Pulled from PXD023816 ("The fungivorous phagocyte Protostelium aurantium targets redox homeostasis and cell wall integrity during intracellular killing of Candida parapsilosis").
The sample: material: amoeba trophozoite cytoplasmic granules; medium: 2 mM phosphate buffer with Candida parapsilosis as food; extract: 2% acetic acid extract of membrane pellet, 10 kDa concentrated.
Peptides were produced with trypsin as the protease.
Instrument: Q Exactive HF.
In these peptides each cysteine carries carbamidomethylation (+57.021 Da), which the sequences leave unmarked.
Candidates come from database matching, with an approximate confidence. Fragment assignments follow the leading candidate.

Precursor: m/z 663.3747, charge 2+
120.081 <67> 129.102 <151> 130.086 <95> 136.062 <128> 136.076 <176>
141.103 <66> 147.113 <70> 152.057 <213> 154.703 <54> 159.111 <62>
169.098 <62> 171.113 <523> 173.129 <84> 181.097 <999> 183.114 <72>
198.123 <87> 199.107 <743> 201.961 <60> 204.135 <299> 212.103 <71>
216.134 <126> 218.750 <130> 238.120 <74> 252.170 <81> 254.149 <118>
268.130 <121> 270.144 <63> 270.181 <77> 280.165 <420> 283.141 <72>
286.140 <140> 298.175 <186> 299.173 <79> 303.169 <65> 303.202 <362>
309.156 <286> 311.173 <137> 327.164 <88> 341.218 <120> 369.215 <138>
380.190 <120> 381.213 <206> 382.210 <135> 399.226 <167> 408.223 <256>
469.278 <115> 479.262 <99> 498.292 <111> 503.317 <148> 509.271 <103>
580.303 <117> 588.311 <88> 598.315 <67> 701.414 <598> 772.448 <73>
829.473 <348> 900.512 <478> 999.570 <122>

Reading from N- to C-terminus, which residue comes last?
K, lysine.

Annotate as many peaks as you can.
147.11 y1 | 204.14 y2 | 303.20 y3 | 503.32 y5 | 701.41 y7 | 772.45 y8 | 829.47 y9 | 900.51 y10 | 999.57 y11 | 327.16 b4 | 129.10 y1-H2O | 130.09 y1-NH3 | 309.16 b4-H2O | 408.22 b5-H2O | 479.26 b6-H2O | 198.12 a3 | 268.13 int(PTS-H2O) | 270.14 int(APT) | 270.18 int(IVG) | 280.17 int(PTV-H2O) | 286.14 int(PTS) | 298.18 int(PTV) | 498.29 int(PTSIV)

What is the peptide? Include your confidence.
  GAPTVAGAPTSIVGK [high]

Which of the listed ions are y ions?
y1, y2, y3, y5, y7, y8, y9, y10 and y11.

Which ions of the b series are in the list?
b4.

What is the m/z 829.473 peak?
You are looking at y9 at m/z 829.473, which corresponds to the last 9 residues (GAPTSIVGK), charge 1+.